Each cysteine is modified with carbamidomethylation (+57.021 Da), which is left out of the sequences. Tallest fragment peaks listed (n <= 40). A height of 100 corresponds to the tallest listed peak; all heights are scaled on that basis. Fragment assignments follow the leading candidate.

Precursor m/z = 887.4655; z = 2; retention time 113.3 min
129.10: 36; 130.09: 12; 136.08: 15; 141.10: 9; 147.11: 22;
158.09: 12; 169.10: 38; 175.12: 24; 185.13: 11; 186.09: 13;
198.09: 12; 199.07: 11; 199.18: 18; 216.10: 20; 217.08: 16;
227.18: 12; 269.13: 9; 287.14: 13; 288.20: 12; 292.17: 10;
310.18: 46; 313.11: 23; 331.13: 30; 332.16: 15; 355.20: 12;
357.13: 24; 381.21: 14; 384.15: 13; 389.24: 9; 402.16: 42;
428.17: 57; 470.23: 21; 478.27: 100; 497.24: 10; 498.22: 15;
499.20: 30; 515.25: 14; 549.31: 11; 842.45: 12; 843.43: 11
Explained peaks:
- 147.11: y1+
- 310.18: y2+
- 381.21: y3+
- 478.27: y4+
- 549.31: y5+
- 217.08: b2+
- 331.13: b3+
- 402.16: b4+
- 515.25: b5+
- 129.10: y1-H2O+
- 130.09: y1-NH3+
- 292.17: y2-H2O+
- 199.07: b2-H2O+
- 313.11: b3-H2O+
- 384.15: b4-H2O+
- 497.24: b5-H2O+
- 498.22: b5-NH3+
- 141.10: int(AP-CO)
- 158.09: int(NA-CO)
- 169.10: int(AP)
- 185.13: int(AL)
- 186.09: int(NA)
- 198.09: int(TN-H2O)
- 199.18: int(LL-CO)
- 216.10: int(TN)
- 227.18: int(LL)
- 269.13: int(TNA-H2O)
- 287.14: int(TNA)
- 332.16: int(PAY)
- 136.08: imm. Y
Best hit: DTNALLLAGSAN[Ammonia-loss]TAPAYK [likely]

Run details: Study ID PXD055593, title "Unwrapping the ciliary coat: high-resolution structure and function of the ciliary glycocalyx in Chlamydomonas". Biological source: Chlamydomonas reinhardtii. Isolated cilia lysed in Tris/SDS buffer with sonication, 60 µg protein digested with trypsin and desalted; nano-LC on a 50 cm C18 column, Q Exactive HF, in-source collision-induced dissociation MS/MS for N-glycopeptide identification. Sample conditions: strain: M32; genotype: wild type; material: isolated cilia. Peptides were generated by digestion with trypsin. For these measurements the instrument was Q Exactive HF and fragmentation was done by HCD.